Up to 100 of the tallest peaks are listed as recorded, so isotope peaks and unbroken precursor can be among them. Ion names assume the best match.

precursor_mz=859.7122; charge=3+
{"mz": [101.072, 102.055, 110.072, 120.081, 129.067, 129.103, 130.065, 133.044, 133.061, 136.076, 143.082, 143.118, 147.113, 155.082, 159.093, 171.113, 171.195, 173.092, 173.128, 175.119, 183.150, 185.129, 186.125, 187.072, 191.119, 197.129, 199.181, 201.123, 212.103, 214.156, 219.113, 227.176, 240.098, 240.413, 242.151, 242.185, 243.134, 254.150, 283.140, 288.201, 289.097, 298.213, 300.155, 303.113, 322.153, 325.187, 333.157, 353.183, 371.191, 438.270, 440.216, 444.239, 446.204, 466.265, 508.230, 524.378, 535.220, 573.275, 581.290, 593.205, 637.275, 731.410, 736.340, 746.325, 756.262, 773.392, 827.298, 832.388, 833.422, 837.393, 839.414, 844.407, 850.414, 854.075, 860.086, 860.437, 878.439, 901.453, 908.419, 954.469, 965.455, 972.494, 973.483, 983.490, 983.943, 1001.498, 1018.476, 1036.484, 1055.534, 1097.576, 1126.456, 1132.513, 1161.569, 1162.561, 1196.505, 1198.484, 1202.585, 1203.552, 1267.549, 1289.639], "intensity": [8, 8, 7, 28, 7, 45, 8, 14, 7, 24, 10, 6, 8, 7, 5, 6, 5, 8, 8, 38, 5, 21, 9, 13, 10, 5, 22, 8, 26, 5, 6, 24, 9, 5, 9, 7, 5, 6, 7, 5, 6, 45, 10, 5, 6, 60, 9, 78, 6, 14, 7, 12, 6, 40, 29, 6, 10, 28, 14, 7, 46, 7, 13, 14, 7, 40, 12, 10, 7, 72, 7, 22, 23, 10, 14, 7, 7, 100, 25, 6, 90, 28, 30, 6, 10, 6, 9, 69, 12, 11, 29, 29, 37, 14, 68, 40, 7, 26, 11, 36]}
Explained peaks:
y1+ +R 175.119
y2+ +M(ox) 322.153
y3+ +W 508.230
y4+ +E 637.275
y5+ +V 736.340
y6+ +T 837.393
y7+ +A 908.419
y8+ +G 965.455
y9+ +A 1036.484
y10+ +C(cam) 1196.505
y11+ +A 1267.549
b5+ 593.205
b6+ +Y 756.262
b7+ +A 827.298
b10+ +LEG 1126.456
y4-CH4SO+ 573.275
y6-CH4SO+ 773.392
y7-NH3++ 446.204
y8-CH4SO+ 901.453
y9-H2O+ 1018.476
y10-CH4SO+ 1132.513
y11-CH4SO+ 1203.552
y14-NH3++ 746.325
y18-H2O++ 983.943
int(GAI) 242.151
int(C(cam)AG) 289.097
int(LEG) 300.155
int(AC(cam)A) 303.113
int(ALEG) 371.191
Imm-E 102.055
Imm-C(cam) 133.044
Imm-Y 136.076
Imm-W 159.093
Best hit: DGPC(cam)YYALEGAIAC(cam)AGATVEWM(ox)R
Reliability: 99%
Chemical formula: C111H165N29O36S3 | Calculated monoisotopic mass: 2576.1134 Da | Precursor error: +0.5 ppm | Intensity explained: 46% | Backbone bonds with an ion: 15 of 22 | Protein: Glycerol kinase, glycosomal (GK, Q9NJP9) | Position in protein: 306-328 | Protein's organism: Trypanosoma brucei | Measured neutral mass: 2576.115 Da | Order not fixed by the main ion series: D1-Y5, L8-G10, A11-I12

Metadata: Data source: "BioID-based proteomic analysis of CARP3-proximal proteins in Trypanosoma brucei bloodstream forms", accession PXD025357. The biological material was derived from Trypanosoma brucei. Sample details: material: cells; time: bloodstream form. The protease here was trypsin. Instrument used: Q Exactive. Fragments with a clear isotope pattern were recalculated as singly charged ions.